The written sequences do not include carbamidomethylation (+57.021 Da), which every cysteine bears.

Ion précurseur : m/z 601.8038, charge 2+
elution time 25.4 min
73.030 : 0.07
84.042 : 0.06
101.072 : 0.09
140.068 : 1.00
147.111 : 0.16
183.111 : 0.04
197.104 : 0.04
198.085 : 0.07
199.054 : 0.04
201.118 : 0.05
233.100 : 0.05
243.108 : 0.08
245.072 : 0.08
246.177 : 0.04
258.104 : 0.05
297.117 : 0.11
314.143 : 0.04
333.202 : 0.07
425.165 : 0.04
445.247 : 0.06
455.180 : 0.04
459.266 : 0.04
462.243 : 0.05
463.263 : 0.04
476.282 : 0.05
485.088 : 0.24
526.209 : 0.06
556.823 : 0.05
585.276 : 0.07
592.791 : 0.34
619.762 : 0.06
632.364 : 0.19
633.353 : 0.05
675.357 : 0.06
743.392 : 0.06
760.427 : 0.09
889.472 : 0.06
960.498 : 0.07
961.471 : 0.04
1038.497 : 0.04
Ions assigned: 592.791 -> precursor-H2O++, 632.364 -> y6, 147.111 -> y1, 297.117 -> b3-NH3, 760.427 -> y7, 101.072 -> a1, 243.108 -> b2, 960.498 -> y9, 889.472 -> y8, 743.392 -> y7-NH3, 1038.497 -> b10-H2O, 314.143 -> b3, 246.177 -> y2
Top hit: QNAEQGIESVK (confidence 99%)
Modified residues: none; Molecular formula: C49H83N15O20; Share of listed intensity explained: 35%; Bond coverage: 6 of 10; Protein's organism: Haloferax mediterranei; Order not shown by the fragments: Q1-N2, G6-S9

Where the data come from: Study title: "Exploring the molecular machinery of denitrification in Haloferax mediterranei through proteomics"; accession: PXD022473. Sample origin: Haloferax mediterranei ATCC 33500. Recorded for this sample: strain: R-4 (ATCC 33500); material: membrane fraction (detergent micelles); genotype: wild type; treatment: anaerobic with 50 mM nitrate (denitrifying); time: 6 days anaerobic incubation; medium: 20% salt water with 0.5% yeast extract; extract: Triton X-100 solubilised membrane proteins; method: reversed-phase peptide LC, positive ESI QTOF, Auto MS/MS. Digestion of the proteins employed trypsin. Fragmented using CID.